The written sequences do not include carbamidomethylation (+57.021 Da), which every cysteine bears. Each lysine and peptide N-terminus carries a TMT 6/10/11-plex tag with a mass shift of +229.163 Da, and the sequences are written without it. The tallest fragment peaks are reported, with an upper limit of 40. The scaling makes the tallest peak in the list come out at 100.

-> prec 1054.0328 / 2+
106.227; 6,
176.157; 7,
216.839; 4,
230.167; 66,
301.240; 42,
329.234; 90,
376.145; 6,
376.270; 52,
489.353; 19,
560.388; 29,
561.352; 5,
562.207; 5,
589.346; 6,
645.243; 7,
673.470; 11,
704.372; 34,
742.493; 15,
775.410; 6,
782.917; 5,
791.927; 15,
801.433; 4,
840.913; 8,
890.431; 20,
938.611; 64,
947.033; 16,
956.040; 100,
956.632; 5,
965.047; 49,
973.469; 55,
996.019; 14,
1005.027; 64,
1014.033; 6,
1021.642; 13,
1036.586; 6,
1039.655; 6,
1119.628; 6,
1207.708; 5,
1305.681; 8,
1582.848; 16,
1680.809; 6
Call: VPYDADT(ph)PVS(ph)IALK, 0.99
Calculated mass: 2106.0457 Da; Intensity explained: 69%; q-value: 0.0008; Species: Clostridium acetobutylicum; Residues the ladder does not order: P2-Y3, P8-S10
Ions assigned:
mz,ion
376.270,y1 +K
489.353,y2 +L
560.388,y3 +A
673.470,y4 +I
1036.586,y7 +PVS(ph)
329.234,b1 +V
589.346,b3 +PY
704.372,b4 +D
775.410,b5 +A
890.431,b6 +D
742.493,y5-98
938.611,y7-98
1119.628,y8-98
1305.681,y10-98
1680.809,y13-98
840.913,y13-98(2+)
973.469,b7-98
301.240,a1
561.352,a3
1005.027,precursor-98(2+)
376.145,int(PYD)
562.207,int(PYDAD)
230.167,whole tag

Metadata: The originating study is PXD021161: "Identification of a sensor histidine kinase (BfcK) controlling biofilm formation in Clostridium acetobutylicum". The sample was prepared from Clostridium acetobutylicum. Sample details: medium: P2 fermentation medium. The proteins underwent trypsin digestion. Fragmentation was carried out by HCD, with Q Exactive as the instrument.